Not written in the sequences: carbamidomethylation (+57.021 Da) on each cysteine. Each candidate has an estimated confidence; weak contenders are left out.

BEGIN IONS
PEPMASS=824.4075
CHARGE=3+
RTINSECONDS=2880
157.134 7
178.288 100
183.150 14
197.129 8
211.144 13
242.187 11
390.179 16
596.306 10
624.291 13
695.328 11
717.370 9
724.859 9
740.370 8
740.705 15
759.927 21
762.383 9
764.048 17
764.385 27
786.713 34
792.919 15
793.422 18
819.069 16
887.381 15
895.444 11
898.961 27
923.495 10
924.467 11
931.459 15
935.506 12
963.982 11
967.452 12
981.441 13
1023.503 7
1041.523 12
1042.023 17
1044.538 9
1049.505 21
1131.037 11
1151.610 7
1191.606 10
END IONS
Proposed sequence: LPYGDEPDPITHLQTVAPHHAY
Estimated probability: 90%
Formula: C113H163N29O34
Mass error: +3.6 ppm
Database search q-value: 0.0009
Protein match: Uncharacterized protein YjjI (yjjI, P37342)
Position in protein: 393-414
Precursor neutral mass: 2470.201 Da
Residues whose order the peaks leave open: G4-E6, P7-D8, P9-L13, T15-V16, P18-H19, H20-Y22
Labelled peaks:
786.71,y21(3+)
898.96,y16(2+)
1049.51,y19(2+)
793.42,y14(2+) 13C
1042.02,b19(2+) 13C
390.18,y3
887.38,b8
792.92,y14(2+)
183.15,a2
211.14,b2
624.29,y5
1041.52,b19(2+)
924.47,b17(2+)
963.98,b18-H2O(2+)
895.44,y8
695.33,y6
1131.04,y20(2+)
724.86,b13(2+)
1023.50,y9

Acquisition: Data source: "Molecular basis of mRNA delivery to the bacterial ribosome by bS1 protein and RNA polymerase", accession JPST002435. The sample derives from Escherichia coli. Experimental condition: fraction: peptide SEC fraction 8. The protease used was trypsin. Instrument = Orbitrap Fusion Lumos; fragmentation = HCD.